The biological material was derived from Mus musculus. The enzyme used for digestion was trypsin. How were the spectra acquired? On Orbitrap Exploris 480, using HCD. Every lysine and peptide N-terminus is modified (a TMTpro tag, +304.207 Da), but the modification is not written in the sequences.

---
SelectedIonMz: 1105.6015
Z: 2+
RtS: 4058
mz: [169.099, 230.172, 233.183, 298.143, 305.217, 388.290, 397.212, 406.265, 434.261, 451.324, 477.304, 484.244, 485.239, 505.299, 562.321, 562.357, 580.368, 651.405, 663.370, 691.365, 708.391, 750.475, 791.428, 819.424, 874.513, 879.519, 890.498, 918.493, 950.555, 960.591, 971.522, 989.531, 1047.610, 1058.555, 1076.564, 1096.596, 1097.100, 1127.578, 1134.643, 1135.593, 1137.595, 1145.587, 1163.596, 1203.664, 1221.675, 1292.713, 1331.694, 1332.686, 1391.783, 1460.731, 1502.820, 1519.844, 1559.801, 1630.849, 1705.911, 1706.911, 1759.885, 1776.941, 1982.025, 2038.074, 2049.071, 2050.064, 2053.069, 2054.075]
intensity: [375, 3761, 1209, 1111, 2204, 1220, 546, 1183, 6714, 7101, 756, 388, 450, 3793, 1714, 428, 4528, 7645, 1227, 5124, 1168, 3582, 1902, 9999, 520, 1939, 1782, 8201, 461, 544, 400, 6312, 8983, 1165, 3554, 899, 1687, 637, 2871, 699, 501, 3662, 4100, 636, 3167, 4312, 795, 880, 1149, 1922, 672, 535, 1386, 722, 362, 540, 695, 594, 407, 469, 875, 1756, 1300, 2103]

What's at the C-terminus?
It is lysine (K).

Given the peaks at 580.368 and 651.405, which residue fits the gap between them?
With a residue mass of 71.037, alanine (A) matches the gap of 71.037.

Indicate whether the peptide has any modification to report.
No.

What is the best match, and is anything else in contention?
EAGEQVASSPAEVAEK - 99%

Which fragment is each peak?
y1 at 451.324; y2 at 580.368; y3 at 651.405; y4 at 750.475; y5 at 879.519; y6 at 950.555; y7 at 1047.610; y8 at 1134.643; y9 at 1221.675; y10 at 1292.713; y11 at 1391.783; y12 at 1519.844; y14 at 1705.911; y15 at 1776.941; b1 at 434.261; b2 at 505.299; b3 at 562.321; b4 at 691.365; b5 at 819.424; b6 at 918.493; b7 at 989.531; b8 at 1076.564; b9 at 1163.596; b11 at 1331.694; b12 at 1460.731; b13 at 1559.801; b14 at 1630.849; b15 at 1759.885; y2-H2O at 562.357; y9-H2O at 1203.664; y12-NH3 at 1502.820; b7-H2O at 971.522; b8-H2O at 1058.555; b9-H2O at 1145.587; a1 at 406.265; a2 at 477.304; a4 at 663.370; a5 at 791.428; a6 at 890.498; parent-H2O^2+ at 1096.596; parent-NH3^2+ at 1097.100; int PA at 169.099; int PAE at 298.143; int PAEV at 397.212; whole tag at 305.217; y14 iso1 at 1706.911

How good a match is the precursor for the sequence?
Compared with the calculated m/z (1105.5934), the error amounts to +7.3 ppm.

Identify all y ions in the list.
y1, y2, y3, y4, y5, y6, y7, y8, y9, y10, y11, y12, y14 and y15.

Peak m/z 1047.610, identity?
m/z 1047.610 is identified as y7, representing the last 7 residues (PAEVAEK), charge 1+.

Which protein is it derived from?
3-hydroxyisobutyrate dehydrogenase, mitochondrial (Hibadh, Q99L13), residues 79 to 94.